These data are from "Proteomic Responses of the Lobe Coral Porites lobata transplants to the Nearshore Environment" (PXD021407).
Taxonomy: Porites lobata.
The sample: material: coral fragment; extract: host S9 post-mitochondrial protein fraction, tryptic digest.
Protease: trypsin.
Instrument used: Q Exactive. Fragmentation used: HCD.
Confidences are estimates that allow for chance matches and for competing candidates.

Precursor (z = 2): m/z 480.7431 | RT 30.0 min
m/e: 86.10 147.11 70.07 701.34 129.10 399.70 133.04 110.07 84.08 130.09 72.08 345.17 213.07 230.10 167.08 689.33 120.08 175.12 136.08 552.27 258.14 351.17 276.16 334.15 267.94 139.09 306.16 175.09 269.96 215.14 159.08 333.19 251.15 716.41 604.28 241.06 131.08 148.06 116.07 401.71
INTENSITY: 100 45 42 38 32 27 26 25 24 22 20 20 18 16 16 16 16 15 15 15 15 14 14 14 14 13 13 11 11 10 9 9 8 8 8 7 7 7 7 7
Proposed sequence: GTIHFEEK - confident
Mods: none; Matched intensity: 51%; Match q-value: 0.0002; Protein: Superoxide dismutase copper/zinc binding domain-containing protein (PLOB_00032396, A0ABN8P1B3); Measured neutral mass: 959.472 Da
Matched peaks: 86.10 -> imm L/I | 147.11 -> y1 | 129.10 -> y1-H2O | 110.07 -> imm H | 84.08 -> imm K-NH3 | 130.09 -> y1-NH3 | 345.17 -> y5^2 | 689.33 -> y5 | 120.08 -> imm F | 552.27 -> y4 | 258.14 -> y2-H2O | 276.16 -> y2 | 215.14 -> TI internal | 159.08 -> b2 | 251.15 -> IH internal | 131.08 -> a2 | 401.71 -> y6^2